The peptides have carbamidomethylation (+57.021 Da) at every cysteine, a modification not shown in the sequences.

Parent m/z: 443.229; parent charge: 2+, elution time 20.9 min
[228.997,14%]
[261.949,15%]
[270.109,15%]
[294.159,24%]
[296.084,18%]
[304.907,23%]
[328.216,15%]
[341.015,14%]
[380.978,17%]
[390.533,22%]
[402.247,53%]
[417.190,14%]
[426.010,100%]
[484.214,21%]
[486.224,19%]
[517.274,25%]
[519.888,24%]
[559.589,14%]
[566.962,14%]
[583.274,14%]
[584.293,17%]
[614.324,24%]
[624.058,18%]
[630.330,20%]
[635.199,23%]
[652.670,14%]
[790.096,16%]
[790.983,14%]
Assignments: y4 (402.25); y5 (517.27); y6 (614.32); b4 (484.21); b5 (583.27)
Candidate: DRPDVAGR
Chance of being right: 0.98
PTMs: none; Intensity explained: 22%; Bond coverage: 4 of 7; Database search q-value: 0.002; Neutral mass: 884.443 Da; Stretches of unproven order: D1-R2, A6-R8

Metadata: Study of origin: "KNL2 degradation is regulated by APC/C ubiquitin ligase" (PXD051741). The sample analysed here came from Arabidopsis thaliana. Recorded for this sample: extract: IgG bead affinity purification, in-gel tryptic digest. Digestion protease: trypsin. The measurements were made on maXis.